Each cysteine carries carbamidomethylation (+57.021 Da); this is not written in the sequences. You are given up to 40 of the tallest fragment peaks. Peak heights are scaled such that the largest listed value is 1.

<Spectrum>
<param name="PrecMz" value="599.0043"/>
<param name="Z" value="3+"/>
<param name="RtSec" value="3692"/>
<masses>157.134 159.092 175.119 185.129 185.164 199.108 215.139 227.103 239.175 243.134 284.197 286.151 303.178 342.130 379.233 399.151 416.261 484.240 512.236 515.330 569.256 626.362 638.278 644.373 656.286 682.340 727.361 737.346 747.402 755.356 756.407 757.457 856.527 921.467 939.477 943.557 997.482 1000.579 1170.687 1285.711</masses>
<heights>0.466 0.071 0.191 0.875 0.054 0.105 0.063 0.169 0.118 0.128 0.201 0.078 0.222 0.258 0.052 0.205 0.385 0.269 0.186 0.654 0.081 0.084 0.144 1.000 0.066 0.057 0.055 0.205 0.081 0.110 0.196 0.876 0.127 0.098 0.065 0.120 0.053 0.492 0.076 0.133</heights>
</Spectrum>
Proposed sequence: ALVPEDGIGSVIEVLQR (firm, 99%)
Modified residues: none | Chemical formula: C79H135N21O26 | Calculated monoisotopic mass: 1793.9887 Da | Bond coverage: 14 of 16 | Protein: Cytosolic arginine sensor for mTORC1 subunit 1 (CASTOR1, Q8WTX7) | Protein's organism: Homo sapiens | Precursor neutral mass: 1793.991 Da
Assignments:
y1 175.119
y2 303.178
y3 416.261
y4 515.330
y5 644.373
y6 757.457
y6++ 379.233
y7 856.527
y8 943.557
y9 1000.579
y11 1170.687
y12 1285.711
y14++ 756.407
b2 185.129
b3 284.197
b7 682.340
b10 939.477
y2-NH3 286.151
y5-H2O 626.362
y14-H2O++ 747.402
b10-H2O 921.467
a2 157.134
internal-PE-CO 199.108
internal-IE-CO 215.139
internal-PE 227.103
internal-IE 243.134
internal-PED 342.130
internal-PEDG 399.151
internal-PEDGI 512.236
internal-PEDGIG 569.256

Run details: Origin (species): Homo sapiens. Note that fragmentation was by HCD.